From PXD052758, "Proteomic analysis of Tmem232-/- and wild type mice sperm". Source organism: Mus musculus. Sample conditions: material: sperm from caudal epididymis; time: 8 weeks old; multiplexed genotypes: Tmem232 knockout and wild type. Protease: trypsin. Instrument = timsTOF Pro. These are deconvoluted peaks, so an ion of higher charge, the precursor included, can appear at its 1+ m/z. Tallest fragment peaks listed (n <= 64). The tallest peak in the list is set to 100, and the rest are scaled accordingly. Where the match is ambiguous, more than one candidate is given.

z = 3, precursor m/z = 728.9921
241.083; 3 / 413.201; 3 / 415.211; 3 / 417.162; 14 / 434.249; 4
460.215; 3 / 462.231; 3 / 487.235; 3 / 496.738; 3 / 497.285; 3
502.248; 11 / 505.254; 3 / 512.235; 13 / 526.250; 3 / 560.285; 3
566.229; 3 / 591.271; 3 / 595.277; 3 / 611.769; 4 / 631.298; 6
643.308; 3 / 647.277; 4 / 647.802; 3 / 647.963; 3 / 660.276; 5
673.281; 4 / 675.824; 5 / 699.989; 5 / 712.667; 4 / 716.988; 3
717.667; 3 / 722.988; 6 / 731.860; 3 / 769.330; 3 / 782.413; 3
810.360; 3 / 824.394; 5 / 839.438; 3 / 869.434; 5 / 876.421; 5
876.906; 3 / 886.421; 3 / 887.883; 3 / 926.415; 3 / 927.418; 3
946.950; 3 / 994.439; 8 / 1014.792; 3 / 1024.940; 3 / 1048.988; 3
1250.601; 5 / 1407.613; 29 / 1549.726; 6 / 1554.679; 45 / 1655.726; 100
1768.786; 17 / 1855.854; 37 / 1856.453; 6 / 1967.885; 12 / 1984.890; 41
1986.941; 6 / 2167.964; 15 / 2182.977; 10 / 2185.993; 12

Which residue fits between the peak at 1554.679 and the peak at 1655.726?
The observed gap, 101.047, agrees with the residue mass of threonine (T), 101.048.

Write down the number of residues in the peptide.
19 residues in total.

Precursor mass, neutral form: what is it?
(m/z − 1.00728) × 3 = 2183.954 Da.

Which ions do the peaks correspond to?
{"505.254": "y4", "611.769": "y10++", "1407.613": "y12 +NA", "1554.679": "y13 +F", "1655.726": "y14 +T", "1855.854": "y16 +SL", "1984.890": "y17 +E", "417.162": "b4", "631.298": "b6 +LT", "487.235": "y8-H2O++", "769.330": "y13-NH3++", "1967.885": "y17-NH3", "512.235": "b5-H2O", "722.988": "p-H2O+++"}

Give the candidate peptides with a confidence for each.
AEESLTFNAC[Carbamidomethyl]ADQDKLC[Carbamidomethyl]GR
Est. probability: 0.99
Lower-ranked matches: none

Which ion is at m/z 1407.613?
The ion observed at m/z 1407.613 is y12. It represents the last 12 residues (NACADQDKLCGR), charge 1+.

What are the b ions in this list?
b4 and b6.

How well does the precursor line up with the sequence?
The error is -1.4 ppm relative to the theoretical m/z of 728.9931.